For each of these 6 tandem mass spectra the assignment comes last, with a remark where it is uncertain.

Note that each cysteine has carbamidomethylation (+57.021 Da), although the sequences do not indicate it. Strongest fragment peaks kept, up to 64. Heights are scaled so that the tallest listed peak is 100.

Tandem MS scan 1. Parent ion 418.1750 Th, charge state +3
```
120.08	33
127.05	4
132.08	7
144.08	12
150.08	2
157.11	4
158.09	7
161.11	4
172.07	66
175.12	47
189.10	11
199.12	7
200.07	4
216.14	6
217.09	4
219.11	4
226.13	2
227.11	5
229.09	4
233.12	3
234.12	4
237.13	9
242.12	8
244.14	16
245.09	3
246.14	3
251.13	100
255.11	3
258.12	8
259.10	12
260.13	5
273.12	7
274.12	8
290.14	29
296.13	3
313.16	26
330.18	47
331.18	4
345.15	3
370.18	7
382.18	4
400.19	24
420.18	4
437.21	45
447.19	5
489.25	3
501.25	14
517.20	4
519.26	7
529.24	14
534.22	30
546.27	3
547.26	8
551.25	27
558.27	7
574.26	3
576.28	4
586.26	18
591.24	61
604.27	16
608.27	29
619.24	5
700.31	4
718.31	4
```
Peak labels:
- y1 +R, 175.12
- y2 +D, 290.14
- y3 +F, 437.21
- y3++, 219.11
- y4 +N, 551.25
- y5 +G, 608.27
- b2 +RS, 244.14
- y1-H2O, 157.11
- y1-NH3, 158.09
- y2-NH3, 273.12
- y3-NH3, 420.18
- y4-NH3, 534.22
- y5-NH3, 591.24
- y5-NH3++, 296.13
- b2-H2O, 226.13
- b2-NH3, 227.11
- b3-H3PO4, 313.16
- b4-H3PO4, 400.19
- b5-H3PO4, 547.26
- b6-H3PO4, 604.27
- b7-H3PO4, 718.31
- a2, 216.14
- int(GN), 172.07
- Imm-F, 120.08
Peptide candidates: {"RSS[Phospho]SFGNFDR": "45%", "RSSS[Phospho]FGNFDR": "45%", "RS[Phospho]SSFGNFDR": "5%"}
The peaks do not settle the modification site.

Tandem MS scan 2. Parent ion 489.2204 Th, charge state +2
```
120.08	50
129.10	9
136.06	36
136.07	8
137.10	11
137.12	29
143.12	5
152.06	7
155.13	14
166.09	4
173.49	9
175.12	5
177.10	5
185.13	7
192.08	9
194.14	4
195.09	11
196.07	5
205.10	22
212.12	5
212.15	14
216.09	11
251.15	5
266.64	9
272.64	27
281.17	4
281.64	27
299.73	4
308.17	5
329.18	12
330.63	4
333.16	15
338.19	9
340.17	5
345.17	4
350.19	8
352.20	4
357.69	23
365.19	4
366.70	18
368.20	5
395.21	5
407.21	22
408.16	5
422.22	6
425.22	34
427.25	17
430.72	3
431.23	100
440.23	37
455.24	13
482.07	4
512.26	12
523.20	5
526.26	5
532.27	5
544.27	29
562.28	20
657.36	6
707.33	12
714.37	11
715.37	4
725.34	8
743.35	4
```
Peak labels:
- y1 +K[Label:13C(6)15N(2)], 155.13
- y2 +G, 212.15
- y5 +SGS[Phospho], 523.20
- y6++ +H, 330.63
- b4, 455.24
- y1-H2O, 137.12
- y2-H2O, 194.14
- y3-H3PO4, 281.17
- y4-H3PO4, 338.19
- y5-H3PO4, 425.22
- y6-H3PO4, 562.28
- y6-H3PO4++, 281.64
- b8-H3PO4, 725.34
- a4, 427.25
- prec-H3PO4++, 440.23
- Imm-F, 120.08
Peptide candidates: {"LFGHSGS[Phospho]GK[Label:13C(6)15N(2)]": "90%", "LFGHS[Phospho]GSGK[Label:13C(6)15N(2)]": "5%"}
The peaks do not settle the modification site.
Modified residues: phosphorylation on S7 and a heavy SILAC label on K9
Calculated mass: 976.4259 Da
Residues whose order the peaks leave open: L1-G3, S5-S7

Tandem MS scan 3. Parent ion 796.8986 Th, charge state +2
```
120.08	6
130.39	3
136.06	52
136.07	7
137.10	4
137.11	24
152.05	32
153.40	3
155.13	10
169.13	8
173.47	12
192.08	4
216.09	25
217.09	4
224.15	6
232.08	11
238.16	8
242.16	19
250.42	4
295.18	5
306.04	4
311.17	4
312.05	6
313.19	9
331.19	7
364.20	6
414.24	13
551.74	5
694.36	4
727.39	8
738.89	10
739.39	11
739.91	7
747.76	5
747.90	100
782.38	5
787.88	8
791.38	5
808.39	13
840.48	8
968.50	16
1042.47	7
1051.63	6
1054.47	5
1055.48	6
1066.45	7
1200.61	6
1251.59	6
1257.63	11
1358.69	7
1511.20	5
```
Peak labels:
- y1 +K[Label:13C(6)15N(2)], 155.13
- y2 +S, 242.16
- y3 +A, 313.19
- y4 +T, 414.24
- y7 +AEI, 727.39
- y7++, 364.20
- y8 +L, 840.48
- b2 +K[Label:13C(6)15N(2)]T, 238.16
- b3 +G, 295.18
- b10, 1066.45
- y1-H2O, 137.11
- y2-H2O, 224.15
- y12-H3PO4, 1200.61
- y13-H3PO4, 1257.63
- y14-H3PO4, 1358.69
- b10-H3PO4, 968.50
- prec-H3PO4++, 747.90
- prec-H2O++, 787.88
- Imm-Y, 136.07
Peptide candidates: {"K[Label:13C(6)15N(2)]TGS[Phospho]YGALAEITASK[Label:13C(6)15N(2)]": "95%"}
Modified residues: a heavy SILAC label on K1, phosphorylation on S4 and a heavy SILAC label on K15
Calculated mass: 1591.7830 Da
Residues whose order the peaks leave open: K1-T2, S4-A7, A9-E10

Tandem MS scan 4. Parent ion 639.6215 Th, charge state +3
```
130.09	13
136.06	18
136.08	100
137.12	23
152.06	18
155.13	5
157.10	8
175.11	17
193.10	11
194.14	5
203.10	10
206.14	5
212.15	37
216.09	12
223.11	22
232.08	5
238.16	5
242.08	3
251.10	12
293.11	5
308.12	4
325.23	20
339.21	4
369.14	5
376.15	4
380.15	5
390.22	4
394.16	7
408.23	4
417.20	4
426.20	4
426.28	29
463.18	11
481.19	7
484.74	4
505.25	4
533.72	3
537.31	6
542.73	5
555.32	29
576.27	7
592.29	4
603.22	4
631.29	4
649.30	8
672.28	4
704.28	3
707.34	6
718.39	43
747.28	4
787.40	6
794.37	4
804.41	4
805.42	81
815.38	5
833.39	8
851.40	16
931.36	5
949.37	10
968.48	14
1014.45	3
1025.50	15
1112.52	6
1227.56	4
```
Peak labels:
- y1 +K[Label:13C(6)15N(2)], 155.13
- y2 +G, 212.15
- y3 +I, 325.23
- y4 +T, 426.28
- y5 +E, 555.32
- y6 +Y, 718.39
- y7 +S, 805.42
- y8 +Y, 968.48
- y8++, 484.74
- y9 +G, 1025.50
- y11 +DS, 1227.56
- b2 +TT, 203.10
- b3 +K[Label:13C(6)15N(2)], 339.21
- b9, 949.37
- y1-H2O, 137.12
- y2-H2O, 194.14
- y5-H2O, 537.31
- y7-H2O, 787.40
- b4-H3PO4, 408.23
- b6-H2O, 672.28
- b7-H3PO4, 707.34
- b7-H2O++, 394.16
- b8-H3PO4, 794.37
- b9-H3PO4, 851.40
- b9-H2O, 931.36
- b9-H3PO4++, 426.20
- b10-H3PO4, 1014.45
- a2, 175.11
- int(YS-CO), 223.11
- int(TK[Label:13C(6)15N(2)]), 238.16
- int(YS), 251.10
- int(YE), 293.11
- int(SGY), 308.12
- int(SYE), 380.15
- int(SYET), 481.19
- Imm-Y, 136.08
Peptide candidates: {"TTK[Label:13C(6)15N(2)]S[Phospho]PSDSGYSYETIGK[Label:13C(6)15N(2)]": "95%"}
Modified residues: a heavy SILAC label on K3, phosphorylation on S4 and a heavy SILAC label on K17
Calculated mass: 1915.8423 Da
Residues whose order the peaks leave open: S4-S6, D7-S8

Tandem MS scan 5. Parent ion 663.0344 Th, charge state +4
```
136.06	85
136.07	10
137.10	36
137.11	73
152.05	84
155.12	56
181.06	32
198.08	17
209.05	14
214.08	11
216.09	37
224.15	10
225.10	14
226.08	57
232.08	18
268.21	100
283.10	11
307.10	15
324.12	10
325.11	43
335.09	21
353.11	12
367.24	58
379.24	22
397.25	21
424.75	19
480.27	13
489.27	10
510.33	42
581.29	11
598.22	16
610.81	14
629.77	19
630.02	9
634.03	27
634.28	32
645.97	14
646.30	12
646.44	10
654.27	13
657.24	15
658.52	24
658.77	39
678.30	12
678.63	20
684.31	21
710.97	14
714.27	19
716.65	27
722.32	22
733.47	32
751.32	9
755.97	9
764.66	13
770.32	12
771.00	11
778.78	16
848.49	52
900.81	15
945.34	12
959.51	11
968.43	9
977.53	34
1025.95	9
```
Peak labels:
- y1 +K[Label:13C(6)15N(2)], 155.12
- y2 +L, 268.21
- y3 +E, 397.25
- y4 +I, 510.33
- y5 +K[Label:13C(6)15N(2)], 646.44
- y6 +S, 733.47
- y6++, 367.24
- y7 +D, 848.49
- y7++, 424.75
- y8 +E, 977.53
- y8++, 489.27
- y10++ +NE, 610.81
- y16+++, 678.63
- y1-H2O, 137.11
- y3-H2O, 379.24
- y8-H2O++, 480.27
- y17-H3PO4++, 1025.95
- b2-H2O, 225.10
- b2-NH3, 226.08
- b3-NH3, 283.10
- b6-H2O, 598.22
- prec-H2O++++, 658.52
- prec-NH3++++, 658.77
- int(SK[Label:13C(6)15N(2)]), 224.15
- Imm-Y, 136.07
Peptide candidates: {"QNGSNDSDR[Label:13C(6)15N(4)]YS[Phospho]DNEEDSK[Label:13C(6)15N(2)]IELK[Label:13C(6)15N(2)]": "40%", "QNGSNDS[Phospho]DR[Label:13C(6)15N(4)]YSDNEEDSK[Label:13C(6)15N(2)]IELK[Label:13C(6)15N(2)]": "35%", "QNGS[Phospho]NDSDR[Label:13C(6)15N(4)]YSDNEEDSK[Label:13C(6)15N(2)]IELK[Label:13C(6)15N(2)]": "20%"}
The peaks do not settle the modification site.

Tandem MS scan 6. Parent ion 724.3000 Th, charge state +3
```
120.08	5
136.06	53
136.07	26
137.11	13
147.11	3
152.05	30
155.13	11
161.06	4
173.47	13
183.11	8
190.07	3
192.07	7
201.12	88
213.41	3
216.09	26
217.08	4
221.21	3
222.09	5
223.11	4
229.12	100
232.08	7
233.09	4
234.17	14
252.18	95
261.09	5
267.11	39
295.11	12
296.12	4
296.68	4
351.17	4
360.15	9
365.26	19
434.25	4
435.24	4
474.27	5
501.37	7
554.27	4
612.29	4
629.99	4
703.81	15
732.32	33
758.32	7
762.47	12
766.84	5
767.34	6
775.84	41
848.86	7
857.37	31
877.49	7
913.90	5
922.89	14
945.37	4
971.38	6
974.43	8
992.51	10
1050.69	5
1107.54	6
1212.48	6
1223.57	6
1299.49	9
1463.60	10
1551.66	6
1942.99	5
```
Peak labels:
- y1 +K[Label:13C(6)15N(2)], 155.13
- y2 +P, 252.18
- y3 +L, 365.26
- y4 +K[Label:13C(6)15N(2)], 501.37
- y6 +FN, 762.47
- y7 +D, 877.49
- y8 +D, 992.51
- y9 +D, 1107.54
- y9++, 554.27
- b2 +VE, 229.12
- b3 +M, 360.15
- y1-H2O, 137.11
- y2-H2O, 234.17
- y12-H3PO4++, 703.81
- y13-H3PO4++, 732.32
- y14-H3PO4++, 775.84
- y15-H3PO4++, 857.37
- y16-H3PO4++, 922.89
- a2, 201.12
- int(EM-CO), 233.09
- int(EM), 261.09
- int(MY-CO), 267.11
- int(MY), 295.11
- Imm-F, 120.08
- Imm-Y, 136.07
- int(MY) isotope, 296.12
Peptide candidates: {"VEMYSGS[Phospho]DDDDDFNK[Label:13C(6)15N(2)]LPK[Label:13C(6)15N(2)]": "98%"}
Modified residues: phosphorylation on S7, a heavy SILAC label on K15 and a heavy SILAC label on K18
Calculated mass: 2169.8784 Da
Residues whose order the peaks leave open: V1-E2, Y4-D9, F13-N14

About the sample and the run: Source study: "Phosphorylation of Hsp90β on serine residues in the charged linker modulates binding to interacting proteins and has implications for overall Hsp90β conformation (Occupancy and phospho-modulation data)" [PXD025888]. Organism of origin: Homo sapiens. Instrument = Orbitrap Fusion.